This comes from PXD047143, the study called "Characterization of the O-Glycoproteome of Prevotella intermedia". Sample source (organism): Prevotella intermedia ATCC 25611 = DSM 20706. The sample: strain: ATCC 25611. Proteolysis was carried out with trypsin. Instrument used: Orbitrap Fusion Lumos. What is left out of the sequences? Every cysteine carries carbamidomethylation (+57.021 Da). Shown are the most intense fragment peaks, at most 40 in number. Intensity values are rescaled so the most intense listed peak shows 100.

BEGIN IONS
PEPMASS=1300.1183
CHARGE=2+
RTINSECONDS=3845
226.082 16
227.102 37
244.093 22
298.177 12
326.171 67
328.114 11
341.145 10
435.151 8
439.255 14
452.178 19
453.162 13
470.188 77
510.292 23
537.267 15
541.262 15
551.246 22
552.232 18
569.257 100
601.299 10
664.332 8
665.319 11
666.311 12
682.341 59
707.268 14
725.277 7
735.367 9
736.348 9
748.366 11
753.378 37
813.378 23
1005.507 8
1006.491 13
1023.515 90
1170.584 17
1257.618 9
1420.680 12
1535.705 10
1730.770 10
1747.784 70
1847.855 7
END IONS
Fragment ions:
- 537.27: y4
- 666.31: y5 +E
- 813.38: y6 +F
- 1023.52: y8 +PL
- 1170.58: y9 +F
- 1257.62: y10 +S
- 1420.68: y11 +Y
- 1535.71: y12 +D
- 1747.78: y14 +PD
- 569.26: b5
- 682.34: b6 +I
- 753.38: b7 +A
- 1005.51: y8-H2O
- 1006.49: y8-NH3
- 1730.77: y14-NH3
- 551.25: b5-H2O
- 552.23: b5-NH3
- 664.33: b6-H2O
- 665.32: b6-NH3
- 735.37: b7-H2O
- 736.35: b7-NH3
- 541.26: a5
- 226.08: int EN-H2O
- 227.10: int PE
- 244.09: int EN
- 328.11: int PDD
- 341.15: int NPE
- 601.30: int PLFEN
- 725.28: int PDDYSF
- 748.37: int PLFENF
Candidate: S[+27.9949]NPEIIAVPDDYSFPLFENFEK
Confidence in the match: about even
Other contenders: [+27.9949]-SNPEIIAVPDDYSFPLFENFEK [less likely]
The doubt is over which residue is modified.
Measured neutral mass: 2598.222 Da